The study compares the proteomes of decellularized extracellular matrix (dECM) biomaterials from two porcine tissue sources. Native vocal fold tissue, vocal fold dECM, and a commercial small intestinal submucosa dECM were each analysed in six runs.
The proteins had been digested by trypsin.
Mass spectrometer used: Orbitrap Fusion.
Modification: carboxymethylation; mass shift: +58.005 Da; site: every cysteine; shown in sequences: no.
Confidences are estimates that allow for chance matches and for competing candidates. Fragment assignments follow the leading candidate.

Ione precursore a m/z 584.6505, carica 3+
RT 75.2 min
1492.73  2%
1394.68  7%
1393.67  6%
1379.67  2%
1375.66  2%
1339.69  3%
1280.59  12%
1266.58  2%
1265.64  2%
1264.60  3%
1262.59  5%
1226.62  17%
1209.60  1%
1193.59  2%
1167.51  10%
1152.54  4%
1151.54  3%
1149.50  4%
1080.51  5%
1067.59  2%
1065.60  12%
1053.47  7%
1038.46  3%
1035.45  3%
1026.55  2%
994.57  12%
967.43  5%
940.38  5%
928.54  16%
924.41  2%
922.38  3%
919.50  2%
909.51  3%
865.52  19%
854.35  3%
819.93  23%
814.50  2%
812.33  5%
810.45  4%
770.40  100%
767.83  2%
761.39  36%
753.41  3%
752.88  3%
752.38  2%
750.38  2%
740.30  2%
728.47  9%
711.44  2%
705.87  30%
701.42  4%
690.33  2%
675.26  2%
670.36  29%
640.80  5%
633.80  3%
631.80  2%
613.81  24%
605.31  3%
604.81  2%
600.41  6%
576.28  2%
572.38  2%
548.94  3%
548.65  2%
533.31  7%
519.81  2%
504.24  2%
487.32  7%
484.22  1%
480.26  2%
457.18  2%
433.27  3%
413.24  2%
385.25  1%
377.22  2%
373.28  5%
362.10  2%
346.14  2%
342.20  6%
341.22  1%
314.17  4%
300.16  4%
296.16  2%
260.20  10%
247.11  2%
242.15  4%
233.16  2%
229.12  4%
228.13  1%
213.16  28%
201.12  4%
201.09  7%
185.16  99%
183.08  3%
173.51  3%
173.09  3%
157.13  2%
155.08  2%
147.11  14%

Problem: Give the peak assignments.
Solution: 147.11 y1 +K; 260.20 y2 +I; 373.28 y3 +L; 487.32 y4 +N; 600.41 y5 +I; 728.47 y6 +Q; 865.52 y7 +H; 433.27 y7++; 994.57 y8 +E; 1065.60 y9 +A; 533.31 y9++; 1226.62 y10 +C; 613.81 y10++; 1339.69 y11 +L; 670.36 y11++; 705.87 y12++ +A; 770.40 y13++ +E; 819.93 y14++ +V; 213.16 b2 +LV; 342.20 b3 +E; 413.24 b4 +A; 1152.54 b10; 1379.67 b12 +IN; 690.33 b12++; 1492.73 b13 +L; 711.44 y6-NH3; 1209.60 y10-NH3; 604.81 y10-H2O++; 605.31 y10-NH3++; 761.39 y13-H2O++; 185.16 a2; 173.09 internal EA-CO; 183.08 internal EA-H2O; 201.09 internal EA; 201.12 internal VE-CO; 228.13 internal IN; 229.12 internal VE; 242.15 internal QI; 296.16 internal EAL-H2O; 300.16 internal VEA; 314.17 internal EAL; 341.22 internal INL; 346.14 internal ALC; 362.10 internal CAE

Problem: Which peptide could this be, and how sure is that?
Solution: LVEALCAEHQINLIK 99%

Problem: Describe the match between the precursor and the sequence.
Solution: Error +0.5 ppm vs. calculated m/z 584.6502.

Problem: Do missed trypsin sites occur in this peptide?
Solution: It has none.